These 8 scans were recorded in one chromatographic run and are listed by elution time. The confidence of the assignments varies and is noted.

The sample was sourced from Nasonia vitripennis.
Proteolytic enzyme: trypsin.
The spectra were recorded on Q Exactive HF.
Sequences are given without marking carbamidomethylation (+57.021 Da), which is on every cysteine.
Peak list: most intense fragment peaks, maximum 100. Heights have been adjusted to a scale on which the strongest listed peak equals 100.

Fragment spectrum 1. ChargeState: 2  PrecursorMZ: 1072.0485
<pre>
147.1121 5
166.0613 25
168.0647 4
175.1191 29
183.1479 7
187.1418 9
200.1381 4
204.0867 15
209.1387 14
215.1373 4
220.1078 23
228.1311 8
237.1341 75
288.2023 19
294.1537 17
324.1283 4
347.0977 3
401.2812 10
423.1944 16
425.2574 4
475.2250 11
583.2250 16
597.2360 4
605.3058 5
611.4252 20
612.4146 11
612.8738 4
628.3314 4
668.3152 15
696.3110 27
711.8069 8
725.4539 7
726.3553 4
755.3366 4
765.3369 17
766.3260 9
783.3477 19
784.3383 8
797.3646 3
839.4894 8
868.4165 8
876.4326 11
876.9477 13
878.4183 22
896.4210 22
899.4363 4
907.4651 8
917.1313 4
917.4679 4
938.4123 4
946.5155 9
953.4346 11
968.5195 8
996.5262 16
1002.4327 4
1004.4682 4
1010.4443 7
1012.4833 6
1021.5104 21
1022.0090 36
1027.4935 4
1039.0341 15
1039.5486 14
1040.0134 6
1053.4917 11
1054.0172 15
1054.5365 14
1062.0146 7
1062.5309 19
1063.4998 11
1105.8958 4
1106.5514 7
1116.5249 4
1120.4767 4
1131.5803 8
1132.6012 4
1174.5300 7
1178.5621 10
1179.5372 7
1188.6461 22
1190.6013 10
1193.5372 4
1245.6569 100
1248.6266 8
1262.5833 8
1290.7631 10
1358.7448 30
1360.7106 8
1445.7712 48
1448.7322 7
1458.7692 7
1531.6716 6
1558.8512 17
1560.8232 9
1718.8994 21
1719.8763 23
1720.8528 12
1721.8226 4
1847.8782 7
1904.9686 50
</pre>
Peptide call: VHGECLSIGGYENNPIILR picked at isotope +2
Confidence in the match: firm
Modifications: only the fixed ones; Chemical formula: C93H149N27O29S; Theoretical neutral mass: 2140.0735 Da; Bonds covered: 14 of 18; Taxon: Nasonia vitripennis
Labelled peaks:
| m/z | ion |
|---|---|
| 175.1191 | y1 |
| 209.1387 | a2 |
| 237.1341 | b2 |
| 288.2023 | y2 |
| 294.1537 | b3 |
| 324.1283 | int HGE |
| 401.2812 | y3 |
| 423.1944 | b4 |
| 583.2250 | b5 |
| 611.4252 | y5 |
| 668.3152 | a6 |
| 696.3110 | b6 |
| 725.4539 | y6 |
| 765.3369 | b7-H2O |
| 783.3477 | b7 |
| 878.4183 | b8-H2O |
| 896.4210 | b8 |
| 953.4346 | b9 |
| 1021.5104 | y18 2+ |
| 1022.0090 | y18 2+ isotope |
| 1062.5309 | parent-NH3 2+ |
| 1188.6461 | y10 |
| 1245.6569 | y11 |
| 1358.7448 | y12 |
| 1445.7712 | y13 |
| 1558.8512 | y14 |
| 1718.8994 | y15 |
| 1904.9686 | y17 |

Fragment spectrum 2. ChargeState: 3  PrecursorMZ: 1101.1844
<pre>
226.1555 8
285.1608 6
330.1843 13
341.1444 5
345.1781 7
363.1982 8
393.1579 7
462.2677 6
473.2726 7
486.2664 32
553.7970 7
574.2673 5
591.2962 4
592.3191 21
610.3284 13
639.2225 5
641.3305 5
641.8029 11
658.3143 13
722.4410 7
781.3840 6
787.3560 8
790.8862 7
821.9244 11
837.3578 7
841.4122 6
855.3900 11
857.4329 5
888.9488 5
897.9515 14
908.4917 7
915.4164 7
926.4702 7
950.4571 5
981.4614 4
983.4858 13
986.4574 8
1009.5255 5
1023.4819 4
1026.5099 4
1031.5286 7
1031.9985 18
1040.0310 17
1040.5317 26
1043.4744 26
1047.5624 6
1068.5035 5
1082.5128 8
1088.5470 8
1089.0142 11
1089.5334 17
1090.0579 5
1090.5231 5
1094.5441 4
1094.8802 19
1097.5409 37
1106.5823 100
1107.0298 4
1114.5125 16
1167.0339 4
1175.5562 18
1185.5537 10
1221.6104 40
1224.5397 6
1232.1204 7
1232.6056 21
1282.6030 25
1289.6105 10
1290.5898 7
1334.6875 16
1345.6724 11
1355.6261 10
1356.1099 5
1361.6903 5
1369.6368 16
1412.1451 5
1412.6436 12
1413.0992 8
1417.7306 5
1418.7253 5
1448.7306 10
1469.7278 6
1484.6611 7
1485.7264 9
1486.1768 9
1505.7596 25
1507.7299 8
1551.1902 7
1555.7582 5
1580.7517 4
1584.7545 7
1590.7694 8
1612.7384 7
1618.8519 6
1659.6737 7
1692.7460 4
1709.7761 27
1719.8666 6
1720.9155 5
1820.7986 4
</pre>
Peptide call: VVMFNMDIGETPKQPGADSPAAGAQEGDGPNAK picked at isotope +2
Confidence in the match: firm
Modifications: none; Chemical formula: C139H219N39O50S2; Theoretical neutral mass: 3298.5234 Da; Bonds covered: 22 of 32; Taxon: Nasonia vitripennis
Labelled peaks:
| m/z | ion |
|---|---|
| 330.1843 | b3 |
| 341.1444 | int PGAD |
| 393.1579 | int MFN |
| 486.2664 | y5 |
| 574.2673 | b5-NH3 |
| 591.2962 | b5 |
| 641.8029 | y14 2+ |
| 658.3143 | y7 |
| 787.3560 | y8 |
| 837.3578 | b7 |
| 855.3900 | y19 2+ |
| 915.4164 | y9 |
| 950.4571 | b8 |
| 986.4574 | y10 |
| 1023.4819 | y22-NH3 2+ |
| 1031.9985 | y22 2+ |
| 1043.4744 | y11 |
| 1082.5128 | y23 2+ |
| 1114.5125 | y12 |
| 1167.0339 | y25-NH3 2+ |
| 1175.5562 | y25 2+ |
| 1185.5537 | y13 |
| 1282.6030 | y14 |
| 1289.6105 | y27 2+ |
| 1369.6368 | y15 |
| 1412.1451 | y29 2+ |
| 1412.6436 | y29 2+ isotope |
| 1484.6611 | y16 |
| 1551.1902 | y31 2+ |
| 1590.7694 | b14 |
| 1612.7384 | y18 |
| 1692.7460 | y19-NH3 |
| 1709.7761 | y19 |
| 1820.7986 | y20-NH3 |

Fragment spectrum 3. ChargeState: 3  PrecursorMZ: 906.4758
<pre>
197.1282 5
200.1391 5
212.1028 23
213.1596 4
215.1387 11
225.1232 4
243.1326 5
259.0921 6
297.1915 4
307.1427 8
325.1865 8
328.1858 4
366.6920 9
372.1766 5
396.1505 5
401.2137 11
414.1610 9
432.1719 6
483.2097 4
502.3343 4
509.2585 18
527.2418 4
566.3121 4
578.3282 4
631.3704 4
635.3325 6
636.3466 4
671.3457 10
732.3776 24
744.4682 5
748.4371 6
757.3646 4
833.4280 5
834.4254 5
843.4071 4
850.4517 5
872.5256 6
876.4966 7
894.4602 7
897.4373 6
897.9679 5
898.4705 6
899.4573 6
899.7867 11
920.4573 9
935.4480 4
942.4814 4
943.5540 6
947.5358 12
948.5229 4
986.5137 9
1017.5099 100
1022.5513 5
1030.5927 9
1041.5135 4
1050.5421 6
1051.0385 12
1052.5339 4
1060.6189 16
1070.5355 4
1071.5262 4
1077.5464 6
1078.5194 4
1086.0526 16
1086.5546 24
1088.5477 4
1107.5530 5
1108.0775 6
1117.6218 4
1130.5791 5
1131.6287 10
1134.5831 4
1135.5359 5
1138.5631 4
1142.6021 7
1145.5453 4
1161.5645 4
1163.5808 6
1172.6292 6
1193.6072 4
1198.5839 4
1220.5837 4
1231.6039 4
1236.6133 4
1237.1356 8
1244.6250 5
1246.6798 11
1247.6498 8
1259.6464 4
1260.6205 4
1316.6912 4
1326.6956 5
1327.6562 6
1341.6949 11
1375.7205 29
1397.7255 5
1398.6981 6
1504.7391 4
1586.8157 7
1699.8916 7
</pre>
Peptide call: VLDIHGIQALGEEPNIPSTPPHPER picked at isotope +1
Confidence in the match: firm
Modifications: none; Chemical formula: C120H190N34O38; Theoretical neutral mass: 2715.3980 Da; Bonds covered: 20 of 24
Labelled peaks:
| m/z | ion |
|---|---|
| 212.1028 | int PN |
| 213.1596 | b2 |
| 259.0921 | int EE |
| 325.1865 | int PNI |
| 328.1858 | b3 |
| 366.6920 | y6 2+ |
| 401.2137 | y3 |
| 509.2585 | y9 2+ |
| 578.3282 | b5 |
| 635.3325 | y5 |
| 671.3457 | y12 2+ |
| 732.3776 | y6 |
| 748.4371 | b7 |
| 833.4280 | y7 |
| 834.4254 | y7 isotope |
| 850.4517 | b16 2+ |
| 876.4966 | b8 |
| 920.4573 | y8 |
| 942.4814 | b18 2+ |
| 947.5358 | b9 |
| 1017.5099 | y9 |
| 1041.5135 | y19 2+ |
| 1060.6189 | b10 |
| 1117.6218 | b11 |
| 1130.5791 | y10 |
| 1138.5631 | y21 2+ |
| 1244.6250 | y11 |
| 1246.6798 | b12 |
| 1341.6949 | y12 |
| 1375.7205 | b13 |
| 1586.8157 | b15 |
| 1699.8916 | b16 |

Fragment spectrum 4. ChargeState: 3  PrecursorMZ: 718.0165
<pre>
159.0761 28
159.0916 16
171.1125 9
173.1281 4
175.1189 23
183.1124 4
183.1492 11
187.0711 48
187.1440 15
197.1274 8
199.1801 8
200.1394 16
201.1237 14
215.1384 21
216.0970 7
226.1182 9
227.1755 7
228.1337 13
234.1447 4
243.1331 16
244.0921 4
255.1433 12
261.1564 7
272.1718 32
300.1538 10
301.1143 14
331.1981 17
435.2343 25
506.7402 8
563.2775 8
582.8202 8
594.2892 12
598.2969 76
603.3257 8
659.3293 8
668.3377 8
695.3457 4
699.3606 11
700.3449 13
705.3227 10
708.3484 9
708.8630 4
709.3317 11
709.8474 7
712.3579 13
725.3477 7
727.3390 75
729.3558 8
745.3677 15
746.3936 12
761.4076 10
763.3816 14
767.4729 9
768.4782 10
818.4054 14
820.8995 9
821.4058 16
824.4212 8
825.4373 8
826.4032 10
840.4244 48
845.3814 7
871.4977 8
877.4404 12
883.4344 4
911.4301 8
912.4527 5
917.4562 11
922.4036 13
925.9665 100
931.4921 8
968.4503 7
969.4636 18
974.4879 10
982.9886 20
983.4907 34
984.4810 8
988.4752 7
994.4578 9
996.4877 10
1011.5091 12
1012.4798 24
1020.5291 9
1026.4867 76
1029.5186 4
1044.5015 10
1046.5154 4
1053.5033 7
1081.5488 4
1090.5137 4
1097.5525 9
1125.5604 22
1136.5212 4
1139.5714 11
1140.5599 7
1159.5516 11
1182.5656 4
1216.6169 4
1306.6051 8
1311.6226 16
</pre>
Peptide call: GENPLDRETIGELEYYPR picked at isotope +1
Confidence in the match: firm
Modifications: none; Chemical formula: C94H143N25O33; Theoretical neutral mass: 2150.0280 Da; Bonds covered: 14 of 17; Taxon: Nasonia vitripennis
Labelled peaks:
| m/z | ion |
|---|---|
| 159.0761 | a2 |
| 171.1125 | int IG |
| 175.1189 | y1 |
| 187.0711 | b2 |
| 187.1440 | int TI-CO |
| 197.1274 | int TI-H2O |
| 215.1384 | int TI |
| 216.0970 | int EN-CO |
| 243.1331 | int EL |
| 244.0921 | int EN |
| 255.1433 | y2-NH3 |
| 272.1718 | y2 |
| 300.1538 | int IGE |
| 301.1143 | b3 |
| 435.2343 | y3 |
| 506.7402 | b9 2+ |
| 563.2775 | b10 2+ |
| 598.2969 | y4 |
| 709.3317 | y5-H2O |
| 712.3579 | int PLDRET |
| 727.3390 | y5 |
| 763.3816 | y12 2+ |
| 820.8995 | y13 2+ |
| 821.4058 | y13 2+ isotope |
| 840.4244 | y6 |
| 877.4404 | y14 2+ |
| 917.4562 | y15-NH3 2+ |
| 925.9665 | y15 2+ |
| 969.4636 | y7 |
| 982.9886 | y16 2+ |
| 983.4907 | y16 2+ isotope |
| 994.4578 | b9-H2O |
| 1026.4867 | y8 |
| 1097.5525 | a10 |
| 1125.5604 | b10 |
| 1139.5714 | y9 |
| 1182.5656 | b11 |
| 1311.6226 | b12 |

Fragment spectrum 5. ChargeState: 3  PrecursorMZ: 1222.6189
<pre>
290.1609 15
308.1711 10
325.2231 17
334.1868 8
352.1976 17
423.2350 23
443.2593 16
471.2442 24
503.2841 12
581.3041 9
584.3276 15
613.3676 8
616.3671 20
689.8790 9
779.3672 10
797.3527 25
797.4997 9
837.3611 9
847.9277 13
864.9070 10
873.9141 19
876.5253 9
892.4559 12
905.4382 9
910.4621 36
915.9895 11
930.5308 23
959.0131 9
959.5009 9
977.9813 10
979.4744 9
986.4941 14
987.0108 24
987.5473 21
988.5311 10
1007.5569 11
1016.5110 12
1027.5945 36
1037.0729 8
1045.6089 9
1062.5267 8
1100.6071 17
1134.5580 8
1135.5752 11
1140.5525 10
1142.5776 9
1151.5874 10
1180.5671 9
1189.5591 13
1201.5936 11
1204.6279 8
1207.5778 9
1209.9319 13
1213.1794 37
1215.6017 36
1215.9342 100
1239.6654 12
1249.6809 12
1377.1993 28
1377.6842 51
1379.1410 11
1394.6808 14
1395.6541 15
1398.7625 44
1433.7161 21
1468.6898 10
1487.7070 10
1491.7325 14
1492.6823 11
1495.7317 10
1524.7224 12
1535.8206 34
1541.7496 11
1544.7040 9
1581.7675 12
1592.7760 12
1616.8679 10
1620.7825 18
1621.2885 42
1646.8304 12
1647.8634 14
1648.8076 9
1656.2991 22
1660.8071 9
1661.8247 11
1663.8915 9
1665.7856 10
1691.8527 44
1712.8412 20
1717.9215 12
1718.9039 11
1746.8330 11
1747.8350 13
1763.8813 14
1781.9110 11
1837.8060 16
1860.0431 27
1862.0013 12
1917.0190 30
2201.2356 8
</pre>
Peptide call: HTIAGTTDLPCNITHNPKPTEDEIMFILQEVK picked at isotope +3
Confidence in the match: fair
Other candidates: HTIAGTTDLPCNITHN(+0.98)PKPTEDEIMFILQEVK picked at isotope +2 (speculative)
Taxon: Nasonia vitripennis
Labelled peaks (best match):
| m/z | ion |
|---|---|
| 334.1868 | b3-H2O |
| 352.1976 | b3 |
| 423.2350 | b4 |
| 503.2841 | y4 |
| 581.3041 | b6 |
| 616.3671 | y5 |
| 779.3672 | b8-H2O |
| 864.9070 | b16-H2O 2+ |
| 873.9141 | b16 2+ |
| 876.5253 | y7 |
| 892.4559 | b9-H2O |
| 910.4621 | b9 |
| 959.0131 | y16 2+ |
| 977.9813 | b18-NH3 2+ |
| 986.4941 | b18 2+ |
| 1007.5569 | y8 |
| 1207.5778 | b22 2+ |
| 1215.6017 | parent-H2O 3+ |
| 1215.9342 | parent-NH3 3+ |
| 1249.6809 | y10 |
| 1377.1993 | y23 2+ |
| 1394.6808 | b13 |
| 1433.7161 | y24 2+ |
| 1495.7317 | b14 |
| 1541.7496 | y26 2+ |
| 1620.7825 | y28 2+ |
| 1621.2885 | y28 2+ isotope |
| 1656.2991 | y29 2+ |
| 1691.8527 | y14 |
| 1712.8412 | y30 2+ |
| 1746.8330 | b16 |
| 1747.8350 | b16 isotope |
| 1917.0190 | y16 |

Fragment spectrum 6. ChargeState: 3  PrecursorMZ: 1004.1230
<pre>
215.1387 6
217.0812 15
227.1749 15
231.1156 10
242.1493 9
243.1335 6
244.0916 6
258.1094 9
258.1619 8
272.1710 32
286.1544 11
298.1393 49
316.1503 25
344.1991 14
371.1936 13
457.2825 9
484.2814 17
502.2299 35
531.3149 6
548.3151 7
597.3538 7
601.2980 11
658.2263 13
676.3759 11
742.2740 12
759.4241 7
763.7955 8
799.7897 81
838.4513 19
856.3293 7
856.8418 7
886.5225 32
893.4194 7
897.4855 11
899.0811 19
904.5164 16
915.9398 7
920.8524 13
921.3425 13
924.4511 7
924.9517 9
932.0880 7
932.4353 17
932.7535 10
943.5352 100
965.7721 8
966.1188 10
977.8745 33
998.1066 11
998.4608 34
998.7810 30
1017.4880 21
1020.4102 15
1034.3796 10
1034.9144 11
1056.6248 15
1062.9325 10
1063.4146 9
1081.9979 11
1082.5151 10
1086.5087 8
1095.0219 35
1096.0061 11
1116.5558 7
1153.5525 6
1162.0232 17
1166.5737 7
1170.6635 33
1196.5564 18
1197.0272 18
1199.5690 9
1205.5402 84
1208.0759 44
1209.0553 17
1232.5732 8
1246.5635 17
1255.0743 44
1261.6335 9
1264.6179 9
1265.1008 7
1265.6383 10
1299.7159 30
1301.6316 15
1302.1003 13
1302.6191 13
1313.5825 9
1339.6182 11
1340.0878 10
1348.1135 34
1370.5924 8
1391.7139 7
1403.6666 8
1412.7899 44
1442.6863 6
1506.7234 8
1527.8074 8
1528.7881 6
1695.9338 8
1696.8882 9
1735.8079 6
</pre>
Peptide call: DTVWVSCEGENPADIENIGPIQYIPR plus a calcium ion in place of two protons (+37.947 Da), site not determined
Confidence in the match: good
Taxon: Nasonia vitripennis
Labelled peaks:
| m/z | ion |
|---|---|
| 215.1387 | int IE-CO |
| 217.0812 | b2 |
| 242.1493 | int IQ |
| 243.1335 | int IE |
| 244.0916 | int EN |
| 258.1619 | int VW-CO |
| 272.1710 | y2 |
| 286.1544 | int VW |
| 298.1393 | b3-H2O |
| 316.1503 | b3 |
| 502.2299 | b4 |
| 548.3151 | y4 |
| 601.2980 | b5 |
| 676.3759 | y5 |
| 886.5225 | y7 |
| 899.0811 | y23 3+ |
| 943.5352 | y8 |
| 998.1066 | parent-H2O 3+ |
| 998.4608 | parent-NH3 3+ |
| 1017.4880 | y18 2+ |
| 1056.6248 | y9 |
| 1081.9979 | y19 2+ |
| 1162.0232 | y20 2+ |
| 1170.6635 | y10 |
| 1197.0272 | y21-NH3 2+ |
| 1205.5402 | y21 2+ |
| 1246.5635 | y22-NH3 2+ |
| 1255.0743 | y22 2+ |
| 1299.7159 | y11 |
| 1339.6182 | y23-NH3 2+ |
| 1348.1135 | y23 2+ |
| 1412.7899 | y12 |
| 1527.8074 | y13 |
| 1695.9338 | y15 |

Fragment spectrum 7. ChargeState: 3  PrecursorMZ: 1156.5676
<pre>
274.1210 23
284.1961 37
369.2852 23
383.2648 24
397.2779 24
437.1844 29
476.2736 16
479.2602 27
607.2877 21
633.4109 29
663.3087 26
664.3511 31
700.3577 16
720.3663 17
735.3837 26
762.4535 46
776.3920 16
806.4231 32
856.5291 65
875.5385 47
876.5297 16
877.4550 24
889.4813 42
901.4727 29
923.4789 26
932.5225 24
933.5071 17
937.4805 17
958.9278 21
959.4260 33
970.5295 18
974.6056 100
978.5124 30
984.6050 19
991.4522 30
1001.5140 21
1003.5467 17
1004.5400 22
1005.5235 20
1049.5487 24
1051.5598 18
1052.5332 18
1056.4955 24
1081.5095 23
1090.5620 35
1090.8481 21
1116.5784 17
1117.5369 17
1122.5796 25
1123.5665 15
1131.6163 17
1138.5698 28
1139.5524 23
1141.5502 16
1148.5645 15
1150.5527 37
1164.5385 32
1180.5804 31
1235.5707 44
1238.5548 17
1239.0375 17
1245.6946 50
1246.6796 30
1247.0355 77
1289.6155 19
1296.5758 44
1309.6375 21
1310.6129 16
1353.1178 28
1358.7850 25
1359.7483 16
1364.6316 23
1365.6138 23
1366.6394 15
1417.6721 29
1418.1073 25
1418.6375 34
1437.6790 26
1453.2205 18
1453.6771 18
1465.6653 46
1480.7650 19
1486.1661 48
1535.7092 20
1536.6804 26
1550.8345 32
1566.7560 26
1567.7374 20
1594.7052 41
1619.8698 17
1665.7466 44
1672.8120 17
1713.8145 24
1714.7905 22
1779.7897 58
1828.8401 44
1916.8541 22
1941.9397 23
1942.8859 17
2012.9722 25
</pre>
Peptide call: LIGLVHEIVPYNMAHNAETEACDLLMEIDR picked at isotope +1
Confidence in the match: firm
Modifications: only the fixed ones; Chemical formula: C150H240N40O48S3; Theoretical neutral mass: 3465.6731 Da; Bonds covered: 18 of 29; Taxon: Nasonia vitripennis
Labelled peaks:
| m/z | ion |
|---|---|
| 284.1961 | b3 |
| 369.2852 | a4 |
| 383.2648 | int IGLV |
| 397.2779 | b4 |
| 479.2602 | int LVHE |
| 633.4109 | b6 |
| 663.3087 | y5 |
| 762.4535 | b7 |
| 776.3920 | y6 |
| 875.5385 | b8 |
| 889.4813 | y7 |
| 901.4727 | b16 2+ |
| 958.9278 | y16 2+ |
| 959.4260 | y16 2+ isotope |
| 974.6056 | b9 |
| 1001.5140 | b18 2+ |
| 1116.5784 | b20 2+ |
| 1150.5527 | parent-NH3 3+ |
| 1164.5385 | y9 |
| 1235.5707 | y10 |
| 1238.5548 | y21-NH3 2+ |
| 1247.0355 | y21 2+ |
| 1289.6155 | b23 2+ |
| 1296.5758 | y22 2+ |
| 1353.1178 | y23 2+ |
| 1364.6316 | y11 |
| 1465.6653 | y12 |
| 1486.1661 | y25 2+ |
| 1535.7092 | y26 2+ |
| 1550.8345 | b14 |
| 1594.7052 | y13 |
| 1665.7466 | y14 |
| 1779.7897 | y15 |
| 1916.8541 | y16 |

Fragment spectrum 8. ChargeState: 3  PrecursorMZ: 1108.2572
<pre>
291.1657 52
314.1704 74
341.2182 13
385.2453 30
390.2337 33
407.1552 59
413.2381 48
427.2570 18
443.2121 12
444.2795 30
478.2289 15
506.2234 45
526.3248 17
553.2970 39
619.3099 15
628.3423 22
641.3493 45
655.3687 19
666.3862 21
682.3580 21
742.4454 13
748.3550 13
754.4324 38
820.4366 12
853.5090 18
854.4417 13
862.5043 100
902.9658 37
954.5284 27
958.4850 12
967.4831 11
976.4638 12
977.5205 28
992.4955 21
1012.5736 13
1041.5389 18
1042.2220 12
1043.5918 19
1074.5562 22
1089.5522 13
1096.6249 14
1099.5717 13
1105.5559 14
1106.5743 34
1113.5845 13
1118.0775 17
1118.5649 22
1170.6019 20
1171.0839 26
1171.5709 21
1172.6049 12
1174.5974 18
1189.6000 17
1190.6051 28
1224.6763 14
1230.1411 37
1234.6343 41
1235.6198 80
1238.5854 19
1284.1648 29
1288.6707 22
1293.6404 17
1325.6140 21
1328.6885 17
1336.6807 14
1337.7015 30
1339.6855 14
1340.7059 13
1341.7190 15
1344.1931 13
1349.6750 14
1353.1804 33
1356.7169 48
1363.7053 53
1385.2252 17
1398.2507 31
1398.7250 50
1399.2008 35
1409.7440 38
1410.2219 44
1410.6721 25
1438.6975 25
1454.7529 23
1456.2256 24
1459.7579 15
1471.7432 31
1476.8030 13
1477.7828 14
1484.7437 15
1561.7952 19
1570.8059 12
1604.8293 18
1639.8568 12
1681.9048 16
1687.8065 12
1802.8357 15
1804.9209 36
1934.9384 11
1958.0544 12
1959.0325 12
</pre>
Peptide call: VVDVIDIVKDQLTGADYIKEEDPVLYVSGK picked at isotope +2
Confidence in the match: firm
Modifications: none; Chemical formula: C150H242N34O50; Theoretical neutral mass: 3319.7439 Da; Bonds covered: 22 of 29
Labelled peaks:
| m/z | ion |
|---|---|
| 291.1657 | y3 |
| 314.1704 | b3 |
| 385.2453 | a4 |
| 390.2337 | y4 |
| 407.1552 | int GADY |
| 413.2381 | b4 |
| 427.2570 | int VDVI |
| 443.2121 | int DVID |
| 526.3248 | b5 |
| 553.2970 | y5 |
| 641.3493 | b6 |
| 666.3862 | y6 |
| 682.3580 | y12 2+ |
| 754.4324 | b7 |
| 820.4366 | y14 2+ |
| 853.5090 | b8 |
| 862.5043 | y8 |
| 977.5205 | y9 |
| 992.4955 | y18 2+ |
| 1041.5389 | y28 3+ |
| 1043.5918 | b19 2+ |
| 1089.5522 | y10-NH3 |
| 1096.6249 | b10 |
| 1099.5717 | b20-NH3 2+ |
| 1106.5743 | y10 |
| 1170.6019 | y21 2+ |
| 1172.6049 | b21 2+ |
| 1224.6763 | b11 |
| 1230.1411 | b22 2+ |
| 1234.6343 | y22 2+ |
| 1235.6198 | y11 |
| 1284.1648 | y23 2+ |
| 1340.7059 | y24 2+ |
| 1363.7053 | y12 |
| 1454.7529 | y26 2+ |
| 1459.7579 | y13-NH3 |
| 1476.8030 | y13 |
| 1561.7952 | y28 2+ |
| 1639.8568 | y14 |
| 1681.9048 | b16 |
| 1958.0544 | b18 |